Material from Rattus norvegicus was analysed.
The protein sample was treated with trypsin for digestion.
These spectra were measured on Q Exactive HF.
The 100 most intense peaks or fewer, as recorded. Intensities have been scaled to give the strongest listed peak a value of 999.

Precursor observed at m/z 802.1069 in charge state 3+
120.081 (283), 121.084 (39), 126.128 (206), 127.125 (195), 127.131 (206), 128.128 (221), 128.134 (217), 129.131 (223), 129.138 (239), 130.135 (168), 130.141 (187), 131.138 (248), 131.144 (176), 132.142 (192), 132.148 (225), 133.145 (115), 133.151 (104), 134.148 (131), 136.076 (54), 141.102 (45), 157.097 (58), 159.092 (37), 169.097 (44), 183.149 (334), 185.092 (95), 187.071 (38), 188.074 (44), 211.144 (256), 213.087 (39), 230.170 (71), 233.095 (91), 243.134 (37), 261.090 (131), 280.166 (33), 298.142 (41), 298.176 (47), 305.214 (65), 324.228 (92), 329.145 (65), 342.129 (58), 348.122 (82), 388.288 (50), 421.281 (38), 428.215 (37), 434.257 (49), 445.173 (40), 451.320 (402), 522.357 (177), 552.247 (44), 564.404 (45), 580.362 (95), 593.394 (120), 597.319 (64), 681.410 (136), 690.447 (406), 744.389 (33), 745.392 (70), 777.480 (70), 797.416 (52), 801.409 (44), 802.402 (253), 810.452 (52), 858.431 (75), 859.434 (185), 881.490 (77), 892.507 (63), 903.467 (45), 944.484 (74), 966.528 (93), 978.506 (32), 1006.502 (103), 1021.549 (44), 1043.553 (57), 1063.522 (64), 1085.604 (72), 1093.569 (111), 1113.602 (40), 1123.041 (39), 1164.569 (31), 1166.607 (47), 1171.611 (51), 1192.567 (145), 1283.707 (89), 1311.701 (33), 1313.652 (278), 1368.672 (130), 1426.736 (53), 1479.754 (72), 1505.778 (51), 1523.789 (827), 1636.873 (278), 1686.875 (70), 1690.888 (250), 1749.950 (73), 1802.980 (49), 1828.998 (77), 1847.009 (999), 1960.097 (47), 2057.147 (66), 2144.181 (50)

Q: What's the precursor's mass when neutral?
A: With 1.00728 as the proton mass, (m/z − 1.00728) × 3 = 2403.299 Da.

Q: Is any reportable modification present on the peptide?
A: Yes - a TMTpro tag on K22.

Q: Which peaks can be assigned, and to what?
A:
120.08: immonium F
121.08: immonium F 13C
126.13: reporter ion
127.13: reporter ion
127.13: reporter ion
128.13: reporter ion
128.13: reporter ion
129.13: reporter ion
129.14: reporter ion
130.14: reporter ion
130.14: reporter ion
131.14: reporter ion
131.14: reporter ion
132.14: reporter ion
132.15: reporter ion
133.15: reporter ion
133.15: reporter ion
134.15: reporter ion
305.21: intact tag
451.32: y1
522.36: y2
593.39: y3
690.45: y4
777.48: y5
797.42: b9
892.51: y6
944.48: b10
1021.55: y7
1043.55: b11
1171.61: b13

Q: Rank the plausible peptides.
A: LAGGNDVGIFVAGVLEDSPAAK(tmtpro) - almost certain, 99%

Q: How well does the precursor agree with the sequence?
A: The computed m/z is 802.1063; the error is therefore +0.8 ppm.

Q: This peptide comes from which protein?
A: Tight junction protein ZO-1 (Tjp1, A0A0G2K2P5), residues 437 to 458.